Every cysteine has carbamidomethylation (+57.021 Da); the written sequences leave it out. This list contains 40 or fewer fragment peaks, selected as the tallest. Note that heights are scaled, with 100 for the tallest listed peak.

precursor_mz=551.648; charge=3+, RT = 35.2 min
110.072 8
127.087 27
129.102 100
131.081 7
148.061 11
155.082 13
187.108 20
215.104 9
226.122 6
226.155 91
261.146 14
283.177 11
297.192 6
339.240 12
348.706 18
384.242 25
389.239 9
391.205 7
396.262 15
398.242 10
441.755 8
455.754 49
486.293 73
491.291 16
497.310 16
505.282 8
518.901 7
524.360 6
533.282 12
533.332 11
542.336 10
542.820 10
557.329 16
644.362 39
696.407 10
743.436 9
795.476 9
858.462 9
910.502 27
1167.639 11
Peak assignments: 148.06 y1 +E; 261.15 y2 +L; 389.24 y3 +K; 486.29 y4 +P; 557.33 y5 +A; 644.36 y6 +S; 743.44 y7 +V; 858.46 y8 +D; 155.08 b2 +GP; 283.18 b3 +K; 396.26 b4 +I; 524.36 b5 +K; 696.41 b7 +GD; 348.71 b7^2+; 795.48 b8 +V; 398.24 b8^2+; 910.50 b9 +D; 455.75 b9^2+; 505.28 b10^2+ +V; 1167.64 b12 +SA; 127.09 a2; 187.11 int(VS); 215.10 int(DV); 226.16 int(PK); 297.19 int(APK); 339.24 int(PKI)
Top hit: GPKIKGDVDVSAPKLE 99%
Modifications: none
Elemental formula: C73H125N19O24
Calculated mass: 1651.9145 Da
Explained intensity: 69%
Bonds covered: 13 of 15
Protein's organism: Homo sapiens

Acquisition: The sample derives from Homo sapiens. The study asks how the H3K27M histone mutation shapes HLA class I peptide presentation in paediatric diffuse midline glioma. Patient-derived H3K27M-mutant cell lines and isogenic lines with the mutant allele knocked out were profiled by immunopeptidomics, basal and after IFN-gamma stimulation. This subset holds the untreated BT245 parental and knockout samples, each as two acetonitrile fraction pools. The sample: strain: BT245; material: cells; genotype: H3K27M knockout (mutant H3F3A allele disrupted); health: diffuse midline glioma, H3K27-altered; treatment: untreated; medium: tumour stem medium; extract: HLA class I immunoprecipitation (W6/32). Measurement was carried out with no protease digestion. For these measurements the instrument was Orbitrap Exploris 480 and fragmentation was done by HCD.